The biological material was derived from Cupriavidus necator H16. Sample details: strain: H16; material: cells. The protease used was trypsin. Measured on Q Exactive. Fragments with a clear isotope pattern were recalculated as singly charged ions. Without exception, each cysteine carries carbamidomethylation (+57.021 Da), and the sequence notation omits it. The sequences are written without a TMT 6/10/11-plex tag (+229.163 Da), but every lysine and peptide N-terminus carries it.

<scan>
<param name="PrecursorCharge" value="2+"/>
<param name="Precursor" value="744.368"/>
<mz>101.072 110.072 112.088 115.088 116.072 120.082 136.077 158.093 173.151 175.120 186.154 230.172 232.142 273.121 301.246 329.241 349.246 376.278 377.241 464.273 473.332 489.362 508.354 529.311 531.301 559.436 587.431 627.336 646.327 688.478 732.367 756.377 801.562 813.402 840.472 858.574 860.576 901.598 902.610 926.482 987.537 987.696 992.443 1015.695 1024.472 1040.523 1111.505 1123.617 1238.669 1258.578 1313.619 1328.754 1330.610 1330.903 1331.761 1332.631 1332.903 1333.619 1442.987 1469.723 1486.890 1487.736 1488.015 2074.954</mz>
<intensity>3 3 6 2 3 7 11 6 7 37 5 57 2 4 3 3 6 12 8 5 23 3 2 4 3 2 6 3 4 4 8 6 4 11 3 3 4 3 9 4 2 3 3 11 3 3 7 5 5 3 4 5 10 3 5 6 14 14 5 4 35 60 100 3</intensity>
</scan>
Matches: {"FSYEGLNSADR": 0.99}
Theoretical neutral mass: 1486.7255 Da
Explained intensity: 42%
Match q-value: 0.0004
Source protein: NADH-quinone oxidoreductase (nuoG, Q0KCS4)
Protein positions: 263-273
Species: Cupriavidus necator
Fragment ions: 112.088 (imm(R-17)), 120.082 (imm(F)), 136.077 (imm(Y)), 158.093 (y1-17), 175.120 (y1), 230.172 (whole tag), 273.121 (y2-17), 349.246 (a1), 377.241 (b1), 464.273 (b2), 627.336 (b3), 732.367 (y7), 756.377 (b4), 813.402 (b5), 926.482 (b6), 1024.472 (y9), 1040.523 (b7), 1111.505 (y10), 1313.619 (b10), 1487.736 (precursor)